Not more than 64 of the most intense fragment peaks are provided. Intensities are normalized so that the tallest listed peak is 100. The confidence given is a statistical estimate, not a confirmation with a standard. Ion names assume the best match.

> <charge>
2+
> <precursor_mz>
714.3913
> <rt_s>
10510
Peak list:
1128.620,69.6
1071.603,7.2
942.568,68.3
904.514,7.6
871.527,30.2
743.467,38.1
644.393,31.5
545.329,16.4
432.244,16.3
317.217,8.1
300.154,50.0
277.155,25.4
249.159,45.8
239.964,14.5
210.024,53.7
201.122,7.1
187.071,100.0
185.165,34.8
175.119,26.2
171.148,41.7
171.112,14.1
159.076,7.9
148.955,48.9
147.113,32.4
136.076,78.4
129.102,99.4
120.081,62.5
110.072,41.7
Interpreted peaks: 147.113 -> y1; 317.217 -> y3; 432.244 -> y4; 545.329 -> y5; 644.393 -> y6; 743.467 -> y7; 871.527 -> y8; 942.568 -> y9; 1071.603 -> y10; 1128.620 -> y11; 187.071 -> b2; 300.154 -> b3; 129.102 -> y1-18; 159.076 -> a2; 171.112 -> int(LG)
Candidate peptides:
1) GELGEAQVVLDAVK | confident
Modified residues: none
Chemical formula: C62H106N16O22
Monoisotopic mass: 1426.7668 Da
Error: +0.9 ppm
Cleavages seen: 11 of 13
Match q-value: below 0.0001
Species: Pseudomonas putida
Residues the ladder does not order: G1-E2, A12-V13

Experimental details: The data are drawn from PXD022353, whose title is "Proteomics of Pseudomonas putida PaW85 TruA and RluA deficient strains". The sample was obtained from Pseudomonas putida KT2440. Experimental condition: strain: PaW85 (KT2440 isogenic); material: whole cells; genotype: rluA deletion; medium: M9 glucose + casamino acids; time: mid-log phase. Enzyme: trypsin. Note that the instrument was LTQ Orbitrap XL.